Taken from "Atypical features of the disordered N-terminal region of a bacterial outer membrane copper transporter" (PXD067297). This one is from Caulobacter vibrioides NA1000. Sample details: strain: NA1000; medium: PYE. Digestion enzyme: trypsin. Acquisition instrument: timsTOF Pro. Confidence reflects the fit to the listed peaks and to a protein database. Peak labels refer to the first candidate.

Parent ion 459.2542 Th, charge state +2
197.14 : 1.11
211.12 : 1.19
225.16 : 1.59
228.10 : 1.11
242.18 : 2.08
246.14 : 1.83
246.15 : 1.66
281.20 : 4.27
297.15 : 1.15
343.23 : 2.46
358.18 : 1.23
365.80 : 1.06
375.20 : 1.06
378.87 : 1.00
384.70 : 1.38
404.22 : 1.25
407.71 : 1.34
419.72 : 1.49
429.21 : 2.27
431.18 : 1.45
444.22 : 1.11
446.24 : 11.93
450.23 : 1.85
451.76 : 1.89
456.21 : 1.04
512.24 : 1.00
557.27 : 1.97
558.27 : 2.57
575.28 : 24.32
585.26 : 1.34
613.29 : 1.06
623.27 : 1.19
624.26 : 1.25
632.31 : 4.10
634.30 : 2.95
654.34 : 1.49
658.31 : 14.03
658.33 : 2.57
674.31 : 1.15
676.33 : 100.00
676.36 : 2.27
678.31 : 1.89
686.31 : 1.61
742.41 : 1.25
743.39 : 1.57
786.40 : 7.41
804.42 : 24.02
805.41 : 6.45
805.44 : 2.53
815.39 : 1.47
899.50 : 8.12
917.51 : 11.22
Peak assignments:
  676.33 y6
  575.28 y5
  804.42 y7
  658.31 y6-H2O
  446.24 y4
  917.51 p
  786.40 y7-H2O
  343.23 b3
  429.21 y4-NH3
  242.18 b2
  557.27 y5-H2O
  246.15 y2
  225.16 b2-NH3
  743.39 b7
  654.34 b6-H2O
  431.18 internal-TEAE
  358.18 y3-NH3
  375.20 y3
Putative peptide: LKTEAEAR
Confidence: almost certain
PTMs: none; Calculated mass: 916.4978 Da; Bonds covered: 7 of 7; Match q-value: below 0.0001; Precursor neutral mass: 916.494 Da